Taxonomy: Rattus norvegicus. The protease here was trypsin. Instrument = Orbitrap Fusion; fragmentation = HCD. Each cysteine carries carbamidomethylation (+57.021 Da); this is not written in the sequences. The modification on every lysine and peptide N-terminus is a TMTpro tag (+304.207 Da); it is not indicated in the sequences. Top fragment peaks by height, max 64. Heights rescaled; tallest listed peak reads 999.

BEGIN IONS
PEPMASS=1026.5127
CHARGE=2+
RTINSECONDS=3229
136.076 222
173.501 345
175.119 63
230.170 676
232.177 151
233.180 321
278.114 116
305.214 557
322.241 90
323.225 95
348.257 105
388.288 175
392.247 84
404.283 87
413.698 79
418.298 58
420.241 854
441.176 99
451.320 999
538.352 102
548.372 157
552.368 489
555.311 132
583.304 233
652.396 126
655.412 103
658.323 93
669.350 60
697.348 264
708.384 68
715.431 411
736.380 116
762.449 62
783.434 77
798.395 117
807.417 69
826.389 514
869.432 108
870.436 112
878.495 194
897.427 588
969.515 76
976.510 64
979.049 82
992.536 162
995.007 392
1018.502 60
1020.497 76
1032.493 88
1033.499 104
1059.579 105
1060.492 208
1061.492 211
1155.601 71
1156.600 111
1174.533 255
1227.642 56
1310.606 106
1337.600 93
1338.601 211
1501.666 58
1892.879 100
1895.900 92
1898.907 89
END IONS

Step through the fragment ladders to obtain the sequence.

Since the precursor at m/z 1026.5127 has charge 2+, its neutral mass is 2051.011 Da.

y ladder (C-terminus first), start = water + proton (19.018):
y1 451.320: +432.302 = K(+304.21)
y2 552.368: +101.048 = T
y3 715.431: +163.063 = Y
y4 878.495: +163.064 = Y
y5 992.536: +114.041 = N
y6 1155.601: +163.065 = Y
Remainder from the last y ion to MH+: 896.42 = residues not identified by this step

b series (read from the N-terminus; start 1.007, a proton):
b1 420.241: +419.234 = D with the terminal +304.21
b2 583.304: +163.063 = Y
b3 697.348: +114.044 = N
b4 826.389: +129.041 = E
b5 897.427: +71.038 = A
b6 1060.492: +163.065 = Y
b7 1174.533: +114.041 = N
b8 1337.600: +163.067 = Y
MH+ - H2O - last b ion: 696.41 = residues not identified by this step

The match is DYNEAYNYYTK (calculated mass 2051.013 Da).

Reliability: 99%
Fragment annotation: y1 at 451.320, y2 at 552.368, y3 at 715.431, y4 at 878.495, y5 at 992.536, y6 at 1155.601, b1 at 420.241, b2 at 583.304, b3 at 697.348, b4 at 826.389, b5 at 897.427, b6 at 1060.492, b7 at 1174.533, b8 at 1337.600, a1 at 392.247, a2 at 555.311, a3 at 669.350, a4 at 798.395, a5 at 869.432, a6 at 1032.493, YN internal at 278.114, YNY internal at 441.176, imm Y at 136.076, intact tag at 305.214, a5 isotope at 870.436, a6 isotope at 1033.499, b6 isotope at 1061.492